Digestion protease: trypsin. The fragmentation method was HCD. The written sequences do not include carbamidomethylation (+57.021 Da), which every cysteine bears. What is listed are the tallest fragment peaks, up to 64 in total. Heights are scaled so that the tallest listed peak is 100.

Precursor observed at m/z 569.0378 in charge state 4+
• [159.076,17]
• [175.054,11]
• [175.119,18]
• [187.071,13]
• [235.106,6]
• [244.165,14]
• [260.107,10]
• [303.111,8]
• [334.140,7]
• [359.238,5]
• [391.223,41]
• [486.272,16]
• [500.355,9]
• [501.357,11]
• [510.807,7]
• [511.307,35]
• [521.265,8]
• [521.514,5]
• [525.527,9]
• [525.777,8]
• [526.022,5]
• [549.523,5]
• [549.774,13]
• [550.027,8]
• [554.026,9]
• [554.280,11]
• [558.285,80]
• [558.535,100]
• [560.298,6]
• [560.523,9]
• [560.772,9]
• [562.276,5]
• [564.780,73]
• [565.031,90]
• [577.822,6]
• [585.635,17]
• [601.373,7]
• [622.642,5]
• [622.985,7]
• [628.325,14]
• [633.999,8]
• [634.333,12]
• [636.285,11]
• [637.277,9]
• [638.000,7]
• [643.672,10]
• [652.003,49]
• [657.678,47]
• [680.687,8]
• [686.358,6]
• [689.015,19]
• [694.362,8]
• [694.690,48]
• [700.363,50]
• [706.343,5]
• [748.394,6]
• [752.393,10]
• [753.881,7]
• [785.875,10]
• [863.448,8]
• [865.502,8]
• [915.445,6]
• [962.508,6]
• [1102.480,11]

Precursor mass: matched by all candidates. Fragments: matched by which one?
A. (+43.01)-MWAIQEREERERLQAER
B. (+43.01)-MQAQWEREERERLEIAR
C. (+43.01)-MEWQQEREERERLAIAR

Chosen: B ((+43.01)-MQAQWEREERERLEIAR).

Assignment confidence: probable
Ions assigned: 175.054: b1, 175.119: y1, 303.111: b2, 359.238: y3, 391.223: y9^3+, 486.272: y11^3+, 525.527: y16^4+, 525.777: y16^4+ M+1, 564.780: precursor-NH3^4+, 565.031: precursor-NH3^4+ M+1, 577.822: y9-NH3^2+, 601.373: y5, 633.999: y14^3+, 634.333: y14^3+ M+1, 657.678: y15^3+, 700.363: y16^3+, 1102.480: b8